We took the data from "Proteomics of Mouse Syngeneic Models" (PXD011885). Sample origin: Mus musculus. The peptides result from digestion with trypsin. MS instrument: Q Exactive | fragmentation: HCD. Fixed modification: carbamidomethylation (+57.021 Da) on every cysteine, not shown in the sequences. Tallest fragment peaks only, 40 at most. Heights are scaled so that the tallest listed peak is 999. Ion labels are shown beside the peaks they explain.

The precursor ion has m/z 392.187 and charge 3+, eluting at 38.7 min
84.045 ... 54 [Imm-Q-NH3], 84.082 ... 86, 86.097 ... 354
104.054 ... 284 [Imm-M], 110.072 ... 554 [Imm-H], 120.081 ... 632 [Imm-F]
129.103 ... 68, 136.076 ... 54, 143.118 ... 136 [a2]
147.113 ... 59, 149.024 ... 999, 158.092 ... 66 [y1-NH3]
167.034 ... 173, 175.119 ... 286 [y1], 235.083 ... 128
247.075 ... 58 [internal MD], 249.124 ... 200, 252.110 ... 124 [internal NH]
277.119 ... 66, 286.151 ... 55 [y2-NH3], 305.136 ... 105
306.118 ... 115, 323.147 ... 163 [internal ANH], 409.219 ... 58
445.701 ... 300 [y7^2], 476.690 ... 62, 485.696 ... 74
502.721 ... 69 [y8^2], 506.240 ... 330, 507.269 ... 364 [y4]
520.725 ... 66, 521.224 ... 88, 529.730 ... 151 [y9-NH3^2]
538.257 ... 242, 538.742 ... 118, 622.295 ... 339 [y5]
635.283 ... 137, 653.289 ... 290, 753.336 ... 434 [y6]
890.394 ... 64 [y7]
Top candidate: VANHMDGFQR (prob. 99%)
Monoisotopic mass: 1173.5349 Da
Matched intensity: 52%
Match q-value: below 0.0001
Protein match: Phosphatidylinositol-3-phosphatase SAC1 (Sacm1l, Q9EP69)
Taxon: Mus musculus
Observed mass: 1173.539 Da
Residues the ladder does not order: V1-A2, G7-Q9